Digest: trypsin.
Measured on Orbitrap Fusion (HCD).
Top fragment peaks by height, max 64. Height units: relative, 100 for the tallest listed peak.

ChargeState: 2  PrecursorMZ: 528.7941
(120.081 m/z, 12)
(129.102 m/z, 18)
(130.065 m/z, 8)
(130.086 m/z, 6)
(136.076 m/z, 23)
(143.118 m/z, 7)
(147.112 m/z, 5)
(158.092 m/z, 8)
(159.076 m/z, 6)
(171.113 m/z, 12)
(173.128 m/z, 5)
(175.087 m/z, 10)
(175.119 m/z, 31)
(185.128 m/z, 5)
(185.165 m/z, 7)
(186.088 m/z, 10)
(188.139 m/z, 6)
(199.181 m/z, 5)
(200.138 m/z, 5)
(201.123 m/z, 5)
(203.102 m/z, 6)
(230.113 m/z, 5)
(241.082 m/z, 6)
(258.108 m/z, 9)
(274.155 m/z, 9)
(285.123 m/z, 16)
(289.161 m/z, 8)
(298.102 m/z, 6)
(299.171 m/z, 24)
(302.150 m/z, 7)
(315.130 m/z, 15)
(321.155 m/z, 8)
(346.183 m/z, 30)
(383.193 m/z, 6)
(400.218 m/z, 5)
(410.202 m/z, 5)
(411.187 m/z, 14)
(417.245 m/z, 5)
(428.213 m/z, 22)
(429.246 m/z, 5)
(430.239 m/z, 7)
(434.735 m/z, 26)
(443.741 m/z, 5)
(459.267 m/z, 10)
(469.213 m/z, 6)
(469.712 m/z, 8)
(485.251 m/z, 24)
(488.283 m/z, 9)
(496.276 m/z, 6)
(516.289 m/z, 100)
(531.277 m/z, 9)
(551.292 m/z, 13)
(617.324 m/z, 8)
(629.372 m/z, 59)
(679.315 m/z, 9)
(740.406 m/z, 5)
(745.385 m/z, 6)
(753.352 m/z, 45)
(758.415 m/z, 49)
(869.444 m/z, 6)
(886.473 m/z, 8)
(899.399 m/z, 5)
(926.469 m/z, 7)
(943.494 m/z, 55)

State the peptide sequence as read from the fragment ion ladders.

A precursor at m/z 528.7941 with charge 2+ means a neutral mass of 1055.574 Da.

From the C-terminus, the y series, with water plus one proton (19.018) as its origin:
y1 175.119: +156.101 = R
y2 289.161: +114.042 = N
y3 346.183: +57.022 = G
y4 459.267: +113.084 = L/I
y5 516.289: +57.022 = G
y6 629.372: +113.083 = L/I
y7 758.415: +129.043 = E
y8 886.473: +128.058 = Q
y9 943.494: +57.021 = G
How far from the last y ion to MH+? 113.09 = L/I

b series, reading in from the N-terminus, initial value a proton (1.007):
b2 171.113: +170.106 = a gap that fits A + V, or G + L/I (order open)
b3 299.171: +128.058 = Q
b4 428.213: +129.042 = E

Spectrum assigned to LGQEIGLGNR (calc. 1055.572 Da). These steps cannot tell L from I.

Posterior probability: 0.99
Matched peaks: 143.118 is a2, 158.092 is y1-NH3, 171.113 is b2, 175.119 is y1, 186.088 is internal GQ, 230.113 is internal QE-CO, 258.108 is internal QE, 289.161 is y2, 299.171 is b3, 315.130 is internal GQE, 346.183 is y3, 400.218 is a4, 410.202 is b4-H2O, 411.187 is b4-NH3, 428.213 is b4, 434.735 is y8-H2O^2, 443.741 is y8^2, 459.267 is y4, 516.289 is y5, 629.372 is y6, 740.406 is y7-H2O, 758.415 is y7, 869.444 is y8-NH3, 886.473 is y8, 926.469 is y9-NH3, 943.494 is y9